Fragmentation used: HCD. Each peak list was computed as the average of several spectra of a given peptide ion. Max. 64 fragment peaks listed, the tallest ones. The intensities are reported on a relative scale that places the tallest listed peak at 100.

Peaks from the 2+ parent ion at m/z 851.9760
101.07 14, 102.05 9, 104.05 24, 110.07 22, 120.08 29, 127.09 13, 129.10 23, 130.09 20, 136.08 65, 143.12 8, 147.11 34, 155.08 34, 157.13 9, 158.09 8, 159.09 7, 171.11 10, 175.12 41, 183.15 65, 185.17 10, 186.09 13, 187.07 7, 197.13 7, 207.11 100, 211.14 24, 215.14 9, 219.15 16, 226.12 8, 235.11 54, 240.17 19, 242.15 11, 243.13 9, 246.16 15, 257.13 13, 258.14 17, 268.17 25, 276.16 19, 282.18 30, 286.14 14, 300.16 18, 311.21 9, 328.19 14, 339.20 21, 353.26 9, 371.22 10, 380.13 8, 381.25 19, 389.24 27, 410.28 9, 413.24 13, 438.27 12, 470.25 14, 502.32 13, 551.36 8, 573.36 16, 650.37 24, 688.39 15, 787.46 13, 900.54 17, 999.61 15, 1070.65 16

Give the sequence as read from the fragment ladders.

Charge 2+ and m/z 851.9760 put the neutral mass of the precursor at 1701.937 Da.

The y series is read from the C-terminus and starts from water plus a proton (19.018):
y1 147.11: +128.09 = K
y2 276.16: +129.05 = E
y3 389.24: +113.08 = L/I
y4 502.32: +113.08 = L/I
y5 573.36: +71.04 = A
y6 688.39: +115.03 = D
y7 787.46: +99.07 = V
y8 900.54: +113.08 = L/I
y9 999.61: +99.07 = V
y10 1070.65: +71.04 = A
Whole peptide (MH+) minus the last y ion: 632.29 = residues left unassigned

Combined: [632.29]AVLVDALLEK. These steps give only the mass of each gap. I and L are not distinguished.

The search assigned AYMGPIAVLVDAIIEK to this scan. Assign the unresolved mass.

632.29 = AYMGPI (calculated 632.299)
Whole peptide: calculated 1701.938 Da, measured 1701.937.

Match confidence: 0.99
Fragment ions: 102.05 (E immonium); 104.05 (M immonium); 127.09 (int. GP-CO); 129.10 (y1-H2O); 130.09 (y1-NH3); 136.08 (Y immonium); 143.12 (int. AV-CO); 147.11 (y1); 155.08 (int. GP); 171.11 (int. AV); 183.15 (int. PI-CO); 187.07 (int. DA); 207.11 (a2); 211.14 (int. PI); 215.14 (int. IE-CO); 235.11 (b2); 243.13 (int. IE); 258.14 (y2-H2O); 268.17 (int. GPI); 276.16 (y2); 282.18 (int. PIA); 286.14 (int. VDA); 300.16 (int. DAI); 328.19 (int. LVD); 339.20 (int. GPIA); 381.25 (int. PIAV); 389.24 (y3); 413.24 (int. DAII); 502.32 (y4); 573.36 (y5); 688.39 (y6); 787.46 (y7); 900.54 (y8); 999.61 (y9); 1070.65 (y10)